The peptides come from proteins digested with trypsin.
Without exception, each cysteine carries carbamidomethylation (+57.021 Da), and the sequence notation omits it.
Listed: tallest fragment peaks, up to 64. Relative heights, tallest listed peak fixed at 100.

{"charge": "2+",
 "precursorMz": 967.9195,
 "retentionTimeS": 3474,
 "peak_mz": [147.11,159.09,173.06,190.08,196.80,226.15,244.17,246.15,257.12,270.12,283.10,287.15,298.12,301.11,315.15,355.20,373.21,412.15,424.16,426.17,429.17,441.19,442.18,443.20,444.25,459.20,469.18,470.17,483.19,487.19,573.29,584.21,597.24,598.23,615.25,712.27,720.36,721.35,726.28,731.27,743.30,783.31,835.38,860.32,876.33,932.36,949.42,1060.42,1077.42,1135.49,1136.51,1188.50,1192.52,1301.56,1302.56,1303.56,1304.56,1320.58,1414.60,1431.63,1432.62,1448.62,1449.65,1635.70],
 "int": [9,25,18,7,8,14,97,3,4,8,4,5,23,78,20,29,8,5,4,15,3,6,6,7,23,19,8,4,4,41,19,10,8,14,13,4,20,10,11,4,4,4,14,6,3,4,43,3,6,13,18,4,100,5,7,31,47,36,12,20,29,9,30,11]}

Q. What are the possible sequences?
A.
1. GDQWQQGWNDFEAEPK | very high, 99%

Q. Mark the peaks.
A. 147.11 is y1, 244.17 is y2, 373.21 is y3, 444.25 is y4, 573.29 is y5, 720.36 is y6, 835.38 is y7, 949.42 is y8, 1135.49 is y9, 1192.52 is y10, 1320.58 is y11, 1448.62 is y12, 173.06 is b2, 301.11 is b3, 487.19 is b4, 615.25 is b5, 743.30 is b6, 226.15 is y2-H2O, 355.20 is y3-H2O, 1302.56 is y11-H2O, 1303.56 is y11-NH3, 1431.63 is y12-NH3, 283.10 is b3-H2O, 469.18 is b4-H2O, 470.17 is b4-NH3, 597.24 is b5-H2O, 598.23 is b5-NH3, 726.28 is b6-NH3, 783.31 is b7-NH3, 459.20 is a4, 257.12 is internal QQ, 287.15 is internal QW-CO, 315.15 is internal QW, 443.20 is internal QWQ, 159.09 is Imm-W, 1136.51 is y9 isotope, 1304.56 is y11-NH3 isotope, 1432.62 is y12-NH3 isotope

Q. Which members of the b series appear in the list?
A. b2, b3, b4, b5 and b6.